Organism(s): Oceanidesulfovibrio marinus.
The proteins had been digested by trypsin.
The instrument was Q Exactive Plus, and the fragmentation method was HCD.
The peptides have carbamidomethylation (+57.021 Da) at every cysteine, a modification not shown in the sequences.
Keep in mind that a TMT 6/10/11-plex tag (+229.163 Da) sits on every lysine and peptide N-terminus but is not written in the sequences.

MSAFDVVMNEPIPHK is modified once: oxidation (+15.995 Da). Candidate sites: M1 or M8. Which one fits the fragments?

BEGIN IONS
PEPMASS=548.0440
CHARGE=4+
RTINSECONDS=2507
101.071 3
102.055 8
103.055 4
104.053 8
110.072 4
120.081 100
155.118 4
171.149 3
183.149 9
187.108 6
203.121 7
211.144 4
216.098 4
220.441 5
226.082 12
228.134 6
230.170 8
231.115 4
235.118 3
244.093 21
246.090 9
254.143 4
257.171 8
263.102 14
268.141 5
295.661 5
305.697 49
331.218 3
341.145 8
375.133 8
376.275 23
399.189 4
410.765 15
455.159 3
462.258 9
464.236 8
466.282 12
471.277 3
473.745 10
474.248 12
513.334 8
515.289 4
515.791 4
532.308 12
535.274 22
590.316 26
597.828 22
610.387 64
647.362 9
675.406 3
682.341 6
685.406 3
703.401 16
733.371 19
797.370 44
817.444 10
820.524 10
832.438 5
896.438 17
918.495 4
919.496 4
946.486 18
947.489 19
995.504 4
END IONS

The peptide is M(ox)SAFDVVMNEPIPHK, with the modification on M1. Compatible with b3 at 535.274, y8++ at 597.828 and b5 at 797.370: M1. Not compatible: M8.

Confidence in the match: very strong
Identified fragments:
| m/z | ion |
|---|---|
| 120.081 | imm. F |
| 610.387 | y3 |
| 305.697 | y3++ |
| 797.370 | b5 |
| 376.275 | y1 |
| 535.274 | b3 |
| 597.828 | y8++ |
| 244.093 | internal NE |
| 733.371 | b5-CH4SO |
| 896.438 | b6 |
| 410.765 | y5++ |
| 263.102 | internal FD |
| 532.308 | y7++ |
| 466.282 | y6-H2O++ |
| 226.082 | internal NE-H2O |
| 820.524 | y5 |
| 647.362 | y9++ |
| 183.149 | internal PI-CO |
| 246.090 | internal MN |
| 257.171 | y2++ |
| 341.145 | internal NEP |
| 104.053 | imm. M |
| 102.055 | imm. E |
| 464.236 | b2 |
| 230.170 | whole tag |
| 513.334 | y2 |
| 375.133 | internal MNE |
| 203.121 | internal VM-CO |
| 682.341 | b4 |
| 832.438 | b6-CH4SO |
| 211.144 | internal PI |
| 216.098 | internal NE-CO |
| 110.072 | imm. H |
| 995.504 | b7 |
| 231.115 | internal VM |
| 235.118 | internal PH |
| 471.277 | b3-CH4SO |